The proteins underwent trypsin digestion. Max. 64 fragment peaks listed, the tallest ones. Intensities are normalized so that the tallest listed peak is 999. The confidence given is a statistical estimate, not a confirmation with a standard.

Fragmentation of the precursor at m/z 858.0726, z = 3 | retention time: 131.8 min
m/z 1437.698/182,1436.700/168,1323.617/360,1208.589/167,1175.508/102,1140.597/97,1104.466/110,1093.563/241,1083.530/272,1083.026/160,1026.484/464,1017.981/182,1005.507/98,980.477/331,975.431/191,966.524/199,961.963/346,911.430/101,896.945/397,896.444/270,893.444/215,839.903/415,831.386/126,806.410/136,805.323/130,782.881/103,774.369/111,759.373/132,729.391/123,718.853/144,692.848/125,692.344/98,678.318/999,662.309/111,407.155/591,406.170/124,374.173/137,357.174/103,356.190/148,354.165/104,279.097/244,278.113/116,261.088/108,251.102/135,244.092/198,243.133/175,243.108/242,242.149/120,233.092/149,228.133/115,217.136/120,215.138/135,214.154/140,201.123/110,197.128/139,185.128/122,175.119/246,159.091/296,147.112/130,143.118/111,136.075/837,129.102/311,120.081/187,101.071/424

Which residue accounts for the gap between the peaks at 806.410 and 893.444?
Delta = 87.034; match: serine (S) (residue mass 87.032).

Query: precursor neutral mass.
2571.196 Da, where the mass equals 3 times (m/z − 1.00728).

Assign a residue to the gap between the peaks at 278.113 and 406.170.
Gap of 128.057 observed, consistent with residue mass 128.059 for glutamine (Q).

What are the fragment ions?
mz,ion
175.119,y1+ +R
678.318,y5+
806.410,y6+ +K
893.444,y7+ +S
980.477,y8+ +S
1093.563,y9+ +L
1208.589,y10+ +D
1323.617,y11+ +D
662.309,y11++
1436.700,y12+ +I
718.853,y12++
782.881,y13++ +Q
839.903,y14++ +N
896.444,y15++ +L
278.113,b2+ +YN
406.170,b3+ +Q
774.369,y13-NH3++
831.386,y14-NH3++
261.088,b2-NH3+
356.190,internal LNQ
357.174,internal QVE
407.155,internal NYE
101.071,imm Q
136.075,imm Y
896.945,y15++ iso1
1437.698,y12+ iso1

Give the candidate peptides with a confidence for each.
* YNQVEM(+15.99)LNQIDDLSSKPNYER (confidence 99%)

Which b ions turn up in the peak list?
b2 and b3.

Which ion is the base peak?
mz=678.318; ion=y5+; description=the last 5 residues (PNYER), charge 1+

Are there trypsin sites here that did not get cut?
It has none.

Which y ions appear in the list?
y1, y5, y6, y7, y8, y9, y10, y11, y12, y13, y14 and y15.